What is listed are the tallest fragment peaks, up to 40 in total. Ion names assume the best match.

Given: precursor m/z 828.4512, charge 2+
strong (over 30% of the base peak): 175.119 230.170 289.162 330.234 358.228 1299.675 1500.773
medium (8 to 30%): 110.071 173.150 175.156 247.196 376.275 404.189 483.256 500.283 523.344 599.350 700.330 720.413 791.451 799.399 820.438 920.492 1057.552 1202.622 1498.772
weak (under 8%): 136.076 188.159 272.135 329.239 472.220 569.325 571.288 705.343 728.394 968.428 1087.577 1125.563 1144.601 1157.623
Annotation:
175.119 y_1
500.283 y_4
599.350 y_5
728.394 y_6
1087.577 y_9
1144.601 y_10
358.228 b_1
569.325 b_4
1057.552 b_8
272.135 y_2-H2O
483.256 y_4-NH3
330.234 a_1
472.220 internal PGGPY
571.288 internal PGGPYV
136.076 imm. Y
230.170 cleaved tag
Best candidate: [+229.1629]-QPGGPYVEVPLDR (very high)
Mods: a TMT 6/10/11-plex tag on the N-terminus
Formula: C72[13C]4H119N18[15N]O22
Theoretical neutral mass: 1654.8882 Da
Explained intensity: 53%
Backbone bonds with an ion: 7 of 12
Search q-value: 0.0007
Protein match: Cell cycle control protein 50B (TMEM30B, Q3MIR4)
Protein's organism: Homo sapiens
Measured neutral mass: 1654.888 Da

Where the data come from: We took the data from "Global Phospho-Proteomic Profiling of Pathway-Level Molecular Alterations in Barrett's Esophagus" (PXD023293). organism=Homo sapiens. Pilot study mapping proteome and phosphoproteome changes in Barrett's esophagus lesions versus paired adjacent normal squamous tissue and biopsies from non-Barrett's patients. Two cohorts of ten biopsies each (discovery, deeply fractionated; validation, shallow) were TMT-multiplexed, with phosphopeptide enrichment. Sample details: material: esophageal biopsy; multiplexed: Barrett's esophagus, paired adjacent normal and non-Barrett's control biopsies. The proteins underwent trypsin digestion. Instrument | Q Exactive HF-X. Note that fragments of known charge are reported as if singly charged.